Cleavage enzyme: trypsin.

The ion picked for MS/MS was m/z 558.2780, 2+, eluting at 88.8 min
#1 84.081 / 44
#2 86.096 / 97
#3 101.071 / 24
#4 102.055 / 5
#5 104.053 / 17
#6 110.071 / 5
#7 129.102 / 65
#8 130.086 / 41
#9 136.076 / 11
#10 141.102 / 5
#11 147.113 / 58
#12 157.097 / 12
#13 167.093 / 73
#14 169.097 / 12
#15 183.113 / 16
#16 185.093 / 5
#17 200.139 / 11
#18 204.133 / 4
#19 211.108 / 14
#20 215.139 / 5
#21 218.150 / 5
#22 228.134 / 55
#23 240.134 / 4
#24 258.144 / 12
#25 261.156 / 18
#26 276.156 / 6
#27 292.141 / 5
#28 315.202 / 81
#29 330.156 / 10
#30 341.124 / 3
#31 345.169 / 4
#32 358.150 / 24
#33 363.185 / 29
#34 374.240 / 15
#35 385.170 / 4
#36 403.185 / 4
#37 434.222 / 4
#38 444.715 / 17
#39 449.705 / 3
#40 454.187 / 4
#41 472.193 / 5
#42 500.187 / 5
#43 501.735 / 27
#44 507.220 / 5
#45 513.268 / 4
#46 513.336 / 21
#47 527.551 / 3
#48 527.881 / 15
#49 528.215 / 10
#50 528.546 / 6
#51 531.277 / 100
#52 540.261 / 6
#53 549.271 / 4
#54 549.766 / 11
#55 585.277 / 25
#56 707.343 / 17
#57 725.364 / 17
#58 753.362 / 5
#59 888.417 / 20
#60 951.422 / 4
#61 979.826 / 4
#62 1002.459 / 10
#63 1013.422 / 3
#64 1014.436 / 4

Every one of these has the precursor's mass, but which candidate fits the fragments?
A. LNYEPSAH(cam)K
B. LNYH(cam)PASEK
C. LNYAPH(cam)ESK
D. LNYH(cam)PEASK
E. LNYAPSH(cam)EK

Option: B; peptide: LNYH(cam)PASEK. Matched b and y fragment ions: 8 for A, 13 for B, 9 for C, 11 for D and 9 for E.

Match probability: 90%
Peak identities: immonium K-NH3 at 84.081; immonium L/I at 86.096; immonium E at 102.055; immonium H at 110.071; y1-H2O at 129.102; y1-NH3 at 130.086; immonium Y at 136.076; int(PA-CO) at 141.102; y1 at 147.113; int(PA) at 169.097; a2 at 200.139; b2-NH3 at 211.108; b2 at 228.134; y2-H2O at 258.144; y2 at 276.156; int(H(cam)P) at 292.141; int(YH(cam)-CO) at 330.156; int(YH(cam)) at 358.150; y3 at 363.185; int(PASE) at 385.170; y4 at 434.222; y7^2 at 444.715; int(NYH(cam)) at 472.193; y8^2 at 501.735; y5-H2O at 513.268; y5 at 531.277; precursor-H2O^2 at 549.271; precursor-NH3^2 at 549.766; b4 at 585.277; y6-H2O at 707.343; y6 at 725.364; b6 at 753.362; y7 at 888.417; b8-H2O at 951.422; y8 at 1002.459